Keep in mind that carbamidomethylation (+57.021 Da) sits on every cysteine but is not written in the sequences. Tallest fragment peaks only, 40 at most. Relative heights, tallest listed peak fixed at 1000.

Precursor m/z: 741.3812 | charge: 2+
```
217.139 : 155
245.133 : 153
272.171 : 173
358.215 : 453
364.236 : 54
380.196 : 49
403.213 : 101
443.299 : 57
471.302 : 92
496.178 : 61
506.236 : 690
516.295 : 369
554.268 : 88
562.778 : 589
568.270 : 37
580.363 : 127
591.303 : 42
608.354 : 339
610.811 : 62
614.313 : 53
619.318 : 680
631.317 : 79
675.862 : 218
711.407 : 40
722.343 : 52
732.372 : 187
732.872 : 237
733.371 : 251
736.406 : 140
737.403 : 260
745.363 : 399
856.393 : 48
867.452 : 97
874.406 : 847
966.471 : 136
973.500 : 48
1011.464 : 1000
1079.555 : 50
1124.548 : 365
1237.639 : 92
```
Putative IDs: {"MLILHENDLMPR": "very strong"}
Chemical formula: C64H108N18O18S2; Precursor mass error: -3.5 ppm; Share of listed intensity explained: 93%; Neutral mass: 1480.748 Da; Order not fixed by the main ion series: P11-R12
Annotation: y2 at 272.171, y3 at 403.213, y4 at 516.295, y5 at 631.317, y6 at 745.363, y7 at 874.406, y8 at 1011.464, y8++ at 506.236, y9 at 1124.548, y9++ at 562.778, y10 at 1237.639, y10++ at 619.318, y11++ at 675.862, b2 at 245.133, b3 at 358.215, b4 at 471.302, b5 at 608.354, b6 at 737.403, b8 at 966.471, b9 at 1079.555, y7-H2O at 856.393, y9-NH3++ at 554.268, y10-NH3++ at 610.811, a2 at 217.139, a5 at 580.363, precursor-H2O++ at 732.372, precursor-NH3++ at 732.872, internal-ILH at 364.236, internal-HEND at 496.178, precursor-NH3++ iso1 at 733.371

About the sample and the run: The sample was taken from Flavobacterium sp. F52. Conditions of this sample: material: whole cells; medium: minimal A medium with glucose. The peptides result from digestion with trypsin. Data acquired on Orbitrap Fusion.